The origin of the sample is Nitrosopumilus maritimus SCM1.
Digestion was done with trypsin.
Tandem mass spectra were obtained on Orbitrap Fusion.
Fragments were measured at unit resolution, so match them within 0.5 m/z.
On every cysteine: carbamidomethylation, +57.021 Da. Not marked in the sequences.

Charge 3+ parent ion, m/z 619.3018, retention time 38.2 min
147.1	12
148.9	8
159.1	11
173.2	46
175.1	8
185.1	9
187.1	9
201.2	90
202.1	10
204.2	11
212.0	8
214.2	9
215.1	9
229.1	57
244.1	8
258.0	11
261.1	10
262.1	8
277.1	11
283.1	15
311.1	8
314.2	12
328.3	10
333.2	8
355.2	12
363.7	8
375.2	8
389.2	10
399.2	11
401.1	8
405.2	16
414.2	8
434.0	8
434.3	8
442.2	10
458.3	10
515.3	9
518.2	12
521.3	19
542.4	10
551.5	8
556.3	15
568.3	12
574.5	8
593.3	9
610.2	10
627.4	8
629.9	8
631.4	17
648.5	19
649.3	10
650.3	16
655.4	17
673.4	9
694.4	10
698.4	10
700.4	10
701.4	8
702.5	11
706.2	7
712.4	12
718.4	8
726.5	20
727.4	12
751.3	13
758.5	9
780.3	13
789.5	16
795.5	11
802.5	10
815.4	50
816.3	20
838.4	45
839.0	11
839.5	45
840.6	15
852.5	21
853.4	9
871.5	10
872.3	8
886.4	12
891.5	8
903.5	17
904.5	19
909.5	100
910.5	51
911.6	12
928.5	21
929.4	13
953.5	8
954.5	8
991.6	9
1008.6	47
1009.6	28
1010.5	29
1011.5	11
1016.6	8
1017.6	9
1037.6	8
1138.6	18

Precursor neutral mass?
Subtract 1.00728 from the m/z and multiply the result by 3: 1854.884 Da.

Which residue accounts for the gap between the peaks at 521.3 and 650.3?
The observed gap, 129.0, agrees with the residue mass of glutamate (E), 129.0.

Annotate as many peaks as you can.
175.1 [y(1) +R]; 521.3 [y(4) +MQS]; 650.3 [y(5) +E]; 751.3 [y(6) +T]; 838.4 [y(7) +S]; 909.5 [y(8) +A]; 1010.5 [y(9) +T]; 1138.6 [y(10) +Q]; 201.2 [b(2) +SL]; 718.4 [b(6)]; 244.1 [y(2)-H2O]; 891.5 [y(8)-H2O]; 173.2 [a(2)]; 910.5 [y(8) isotope]; 1011.5 [y(9) isotope]

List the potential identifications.
SLFEQIQTASTEMQSR [0.99]